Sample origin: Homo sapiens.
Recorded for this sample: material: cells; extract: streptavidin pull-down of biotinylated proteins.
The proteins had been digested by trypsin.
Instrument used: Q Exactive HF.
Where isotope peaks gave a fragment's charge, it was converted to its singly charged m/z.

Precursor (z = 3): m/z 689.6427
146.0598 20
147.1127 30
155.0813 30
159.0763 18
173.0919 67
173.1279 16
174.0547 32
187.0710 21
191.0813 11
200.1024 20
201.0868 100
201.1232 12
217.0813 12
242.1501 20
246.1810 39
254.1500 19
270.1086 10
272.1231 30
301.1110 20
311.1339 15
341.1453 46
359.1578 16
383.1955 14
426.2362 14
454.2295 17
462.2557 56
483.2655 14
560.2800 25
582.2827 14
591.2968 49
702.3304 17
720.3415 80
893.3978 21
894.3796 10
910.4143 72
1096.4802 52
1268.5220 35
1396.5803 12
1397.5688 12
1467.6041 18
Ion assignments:
ion	m/z
y1 +K	147.1127
y2 +V	246.1810
y4 +SE	462.2557
y5 +E	591.2968
y6 +E	720.3415
y7 +W(kyn)	910.4143
y9 +GE	1096.4802
y11 +GD	1268.5220
y13 +GA	1396.5803
b2 +AE	201.0868
b3 +A	272.1231
b4 +S	359.1578
y6-H2O	702.3304
y7-NH3	893.3978
b4-H2O	341.1453
b5-H2O	454.2295
b6-H2O	582.2827
a2	173.0919
internal AS	159.0763
internal SI-CO	173.1279
internal GE	187.0710
internal QA	200.1024
internal SI	201.1232
internal ES	217.0813
internal IQ	242.1501
Rank 1: AEASIQAGAGDGEW(kyn)EESEVK, probability 90%
PTMs: oxidation to kynurenine on W14
Elemental formula: C85H131N23O37
Mass error: -0.7 ppm
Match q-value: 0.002
From protein: Neuroblast differentiation-associated protein AHNAK (AHNAK, Q09666)
Position in protein: 5687-5706
Species: Homo sapiens